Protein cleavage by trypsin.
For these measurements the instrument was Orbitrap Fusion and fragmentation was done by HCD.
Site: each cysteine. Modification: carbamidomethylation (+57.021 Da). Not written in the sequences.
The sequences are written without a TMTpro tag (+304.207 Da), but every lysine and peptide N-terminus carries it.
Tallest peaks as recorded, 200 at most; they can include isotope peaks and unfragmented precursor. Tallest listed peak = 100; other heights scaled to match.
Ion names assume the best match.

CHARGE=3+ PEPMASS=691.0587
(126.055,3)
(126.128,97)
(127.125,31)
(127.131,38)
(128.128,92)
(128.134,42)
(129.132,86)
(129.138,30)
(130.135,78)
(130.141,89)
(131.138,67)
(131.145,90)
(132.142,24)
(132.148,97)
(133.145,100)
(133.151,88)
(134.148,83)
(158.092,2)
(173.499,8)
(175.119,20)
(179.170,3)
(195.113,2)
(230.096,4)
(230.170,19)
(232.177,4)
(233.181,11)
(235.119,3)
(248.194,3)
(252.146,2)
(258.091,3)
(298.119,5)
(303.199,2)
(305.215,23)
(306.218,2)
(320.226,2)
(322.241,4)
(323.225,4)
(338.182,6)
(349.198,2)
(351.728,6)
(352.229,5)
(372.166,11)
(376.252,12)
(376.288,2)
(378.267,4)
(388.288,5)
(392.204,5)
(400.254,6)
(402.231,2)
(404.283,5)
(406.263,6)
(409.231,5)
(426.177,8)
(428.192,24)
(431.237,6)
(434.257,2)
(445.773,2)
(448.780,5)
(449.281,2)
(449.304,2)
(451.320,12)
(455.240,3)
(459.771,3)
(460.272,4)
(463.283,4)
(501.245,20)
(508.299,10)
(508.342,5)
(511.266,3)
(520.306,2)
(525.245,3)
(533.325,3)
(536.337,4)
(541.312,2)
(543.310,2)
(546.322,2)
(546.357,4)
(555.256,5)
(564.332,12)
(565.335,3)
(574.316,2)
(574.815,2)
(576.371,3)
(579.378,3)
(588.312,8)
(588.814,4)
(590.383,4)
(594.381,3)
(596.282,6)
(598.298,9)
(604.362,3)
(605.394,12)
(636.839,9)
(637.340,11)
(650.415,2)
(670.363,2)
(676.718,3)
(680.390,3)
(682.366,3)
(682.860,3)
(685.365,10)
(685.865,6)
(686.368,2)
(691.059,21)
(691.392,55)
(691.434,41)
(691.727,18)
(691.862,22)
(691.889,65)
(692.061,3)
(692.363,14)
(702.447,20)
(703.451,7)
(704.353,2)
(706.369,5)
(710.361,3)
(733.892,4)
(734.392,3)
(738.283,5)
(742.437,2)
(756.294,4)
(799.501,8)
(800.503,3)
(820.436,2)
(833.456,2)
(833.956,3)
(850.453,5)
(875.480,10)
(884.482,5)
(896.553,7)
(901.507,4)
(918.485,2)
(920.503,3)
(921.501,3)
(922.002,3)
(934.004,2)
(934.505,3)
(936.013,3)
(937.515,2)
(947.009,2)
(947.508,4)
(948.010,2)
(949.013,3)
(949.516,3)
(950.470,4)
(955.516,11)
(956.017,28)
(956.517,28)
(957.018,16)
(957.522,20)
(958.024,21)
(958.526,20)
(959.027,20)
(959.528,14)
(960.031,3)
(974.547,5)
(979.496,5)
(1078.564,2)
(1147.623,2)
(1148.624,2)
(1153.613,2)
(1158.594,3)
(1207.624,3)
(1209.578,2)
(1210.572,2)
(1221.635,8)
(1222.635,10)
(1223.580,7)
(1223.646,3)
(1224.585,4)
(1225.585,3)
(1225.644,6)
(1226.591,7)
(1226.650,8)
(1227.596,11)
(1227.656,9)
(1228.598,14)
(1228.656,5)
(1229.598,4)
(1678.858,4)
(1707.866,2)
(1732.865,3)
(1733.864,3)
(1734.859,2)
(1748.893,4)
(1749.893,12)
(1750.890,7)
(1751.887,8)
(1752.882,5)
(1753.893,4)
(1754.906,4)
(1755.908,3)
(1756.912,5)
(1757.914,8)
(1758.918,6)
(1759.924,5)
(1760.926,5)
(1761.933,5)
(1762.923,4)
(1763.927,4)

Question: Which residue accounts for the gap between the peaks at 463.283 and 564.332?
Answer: The interval measures 101.049 and matches threonine (T), residue mass 101.048.

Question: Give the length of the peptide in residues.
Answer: A total of 14 residues.

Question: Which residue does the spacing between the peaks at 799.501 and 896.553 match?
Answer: Difference 97.052, in line with proline (P) (residue mass 97.053).

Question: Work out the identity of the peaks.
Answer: y1 +K at 451.32, y2 +G at 508.34, y3 +P at 605.39, y3++ at 303.20, y4 +P at 702.45, y4++ at 351.73, y5 +P at 799.50, y5++ at 400.25, y6 +P at 896.55, y6++ at 448.78, y13++ at 833.46, b1 +T at 406.26, b2 +G at 463.28, b3 +T at 564.33, b6++ +PTR at 459.77, b7++ +P at 508.30, b8++ +C at 588.31, b9++ +P at 636.84, b10++ +P at 685.37, b11++ +P at 733.89, b3-H2O at 546.32, b6-NH3 at 901.51, b8-NH3 at 1158.59, a1 at 378.27, a3 at 536.34, prec+++ at 691.06, cleaved tag at 305.22, reporter at 126.13, reporter at 127.13, reporter at 127.13, reporter at 128.13, reporter at 128.13, reporter at 129.13, reporter at 129.14, reporter at 130.14, reporter at 130.14, reporter at 131.14, reporter at 131.15, reporter at 132.14, reporter at 132.15, reporter at 133.15, reporter at 133.15, reporter at 134.15, cleaved tag iso1 at 306.22, y4++ iso1 at 352.23, y6++ iso1 at 449.28, b6++ iso1 at 460.27, b3 iso1 at 565.34, b8++ iso1 at 588.81, b10++ iso1 at 685.87, b10++ iso2 at 686.37, y4 iso1 at 703.45, b11++ iso1 at 734.39, y5 iso1 at 800.50, y13++ iso1 at 833.96

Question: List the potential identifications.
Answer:
1. TGTPTRPCPPPPGK [near certain, 99%]
Probably co-isolated: VEAAAEVPHR, 2+, precursor 691.89. Ions: y1 at 175.12, y3 at 409.23, b2 at 533.33, b3 at 604.36, y5 at 637.34, y8 at 850.45, b6 at 875.48, b7 at 974.55, y9 at 979.50